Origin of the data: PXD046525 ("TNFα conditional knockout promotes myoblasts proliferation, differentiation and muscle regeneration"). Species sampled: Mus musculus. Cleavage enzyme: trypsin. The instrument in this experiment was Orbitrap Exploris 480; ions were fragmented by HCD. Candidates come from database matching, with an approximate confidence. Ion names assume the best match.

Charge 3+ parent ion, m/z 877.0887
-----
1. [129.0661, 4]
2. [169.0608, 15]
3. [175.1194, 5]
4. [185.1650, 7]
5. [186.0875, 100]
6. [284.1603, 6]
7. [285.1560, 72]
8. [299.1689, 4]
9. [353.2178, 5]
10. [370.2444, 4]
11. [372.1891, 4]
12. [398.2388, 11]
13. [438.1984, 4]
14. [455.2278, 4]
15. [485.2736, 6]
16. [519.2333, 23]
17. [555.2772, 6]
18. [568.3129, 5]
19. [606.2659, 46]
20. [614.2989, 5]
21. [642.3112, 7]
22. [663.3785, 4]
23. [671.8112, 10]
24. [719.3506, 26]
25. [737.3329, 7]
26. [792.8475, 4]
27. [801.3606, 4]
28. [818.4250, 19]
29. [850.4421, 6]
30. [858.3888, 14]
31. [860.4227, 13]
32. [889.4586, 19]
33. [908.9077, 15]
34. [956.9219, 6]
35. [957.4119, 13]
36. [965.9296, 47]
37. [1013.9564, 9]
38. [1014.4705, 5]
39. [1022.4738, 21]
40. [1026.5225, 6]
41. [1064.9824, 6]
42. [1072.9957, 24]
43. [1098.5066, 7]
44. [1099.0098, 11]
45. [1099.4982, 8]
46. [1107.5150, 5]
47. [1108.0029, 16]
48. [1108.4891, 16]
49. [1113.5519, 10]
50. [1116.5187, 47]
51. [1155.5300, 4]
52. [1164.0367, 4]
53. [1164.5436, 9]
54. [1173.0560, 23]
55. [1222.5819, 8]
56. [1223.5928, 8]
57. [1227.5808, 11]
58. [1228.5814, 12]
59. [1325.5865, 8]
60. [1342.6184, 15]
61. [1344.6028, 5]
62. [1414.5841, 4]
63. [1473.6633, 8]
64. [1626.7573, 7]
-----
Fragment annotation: y1 at 175.1194 | y4 at 519.2333 | y5 at 606.2659 | y6 at 719.3506 | y7 at 818.4250 | y8 at 889.4586 | y9 at 1026.5225 | y10 at 1113.5519 | y11 at 1227.5808 | y11^2 at 614.2989 | y12 at 1342.6184 | y12^2 at 671.8112 | y13 at 1473.6633 | y13^2 at 737.3329 | y14^2 at 801.3606 | y15^2 at 858.3888 | y16^2 at 908.9077 | y17^2 at 965.9296 | y18^2 at 1022.4738 | y19^2 at 1072.9957 | y20^2 at 1116.5187 | y21^2 at 1173.0560 | y22^2 at 1222.5819 | b2 at 186.0875 | b3 at 285.1560 | b4 at 398.2388 | b5 at 485.2736 | y12-17 at 1325.5865 | y14-17^2 at 792.8475 | y17-18^2 at 956.9219 | y17-17^2 at 957.4119 | y18-17^2 at 1013.9564 | y20-18^2 at 1107.5150 | y20-17^2 at 1108.0029 | y21-18^2 at 1164.0367 | y21-17^2 at 1164.5436 | b2-17 at 169.0608 | b6-18 at 568.3129 | a4 at 370.2444 | y11 isotope at 1228.5814
Peptide candidates:
#1 GQVLSTINTNQMN[Deamidated]NSHAVISPC[Carbamidomethyl]SR, more likely than not, 75%
#2 GQVLSTINTNQMNN[Deamidated]SHAVISPC[Carbamidomethyl]SR, less likely, 25%
Measured neutral mass: 2628.244 Da